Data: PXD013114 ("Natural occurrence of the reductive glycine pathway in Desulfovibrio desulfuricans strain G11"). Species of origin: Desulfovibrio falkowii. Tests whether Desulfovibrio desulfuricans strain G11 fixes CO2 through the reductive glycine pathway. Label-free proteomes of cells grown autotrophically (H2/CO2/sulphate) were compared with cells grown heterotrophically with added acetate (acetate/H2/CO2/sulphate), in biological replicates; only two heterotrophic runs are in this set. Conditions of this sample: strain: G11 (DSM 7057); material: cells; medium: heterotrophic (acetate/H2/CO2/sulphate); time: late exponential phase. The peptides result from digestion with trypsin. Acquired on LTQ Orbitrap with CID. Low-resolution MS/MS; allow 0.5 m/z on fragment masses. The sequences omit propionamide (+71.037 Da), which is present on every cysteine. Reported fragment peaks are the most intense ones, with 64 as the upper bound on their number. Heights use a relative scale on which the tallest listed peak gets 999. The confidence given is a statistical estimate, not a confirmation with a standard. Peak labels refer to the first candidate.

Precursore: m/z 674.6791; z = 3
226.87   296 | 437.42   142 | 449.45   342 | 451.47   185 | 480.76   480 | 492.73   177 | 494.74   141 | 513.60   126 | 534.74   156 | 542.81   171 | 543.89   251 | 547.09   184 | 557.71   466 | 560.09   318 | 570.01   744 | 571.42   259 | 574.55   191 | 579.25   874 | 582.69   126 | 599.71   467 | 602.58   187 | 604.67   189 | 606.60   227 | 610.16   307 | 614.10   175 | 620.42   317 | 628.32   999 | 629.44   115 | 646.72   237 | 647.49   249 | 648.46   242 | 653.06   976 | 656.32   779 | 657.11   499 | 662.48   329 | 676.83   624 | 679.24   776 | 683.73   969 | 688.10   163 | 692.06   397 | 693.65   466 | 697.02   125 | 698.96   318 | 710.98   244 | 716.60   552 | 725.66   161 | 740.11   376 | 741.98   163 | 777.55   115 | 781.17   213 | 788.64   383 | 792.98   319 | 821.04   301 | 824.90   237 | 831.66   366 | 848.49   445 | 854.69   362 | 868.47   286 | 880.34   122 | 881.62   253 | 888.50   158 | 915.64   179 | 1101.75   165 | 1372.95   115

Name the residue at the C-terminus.
Arginine [R].

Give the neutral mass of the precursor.
It comes to 2021.015 Da, via (m/z − 1.00728) × 3.

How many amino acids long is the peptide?
The peptide is 19 residues long.

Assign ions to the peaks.
647.49 y6, 868.47 y16²⁺, 543.89 b10²⁺, 579.25 b11²⁺ +A, 653.06 b12²⁺ +F, 824.90 b16²⁺, 534.74 b10-H2O²⁺, 915.64 b18-H2O²⁺

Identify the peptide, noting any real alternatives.
GTQTEKNILTAFAGESQAR 95%

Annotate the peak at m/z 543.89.
You are looking at b10²⁺ at m/z 543.89, which corresponds to the first 10 residues (GTQTEKNILT), charge 2+.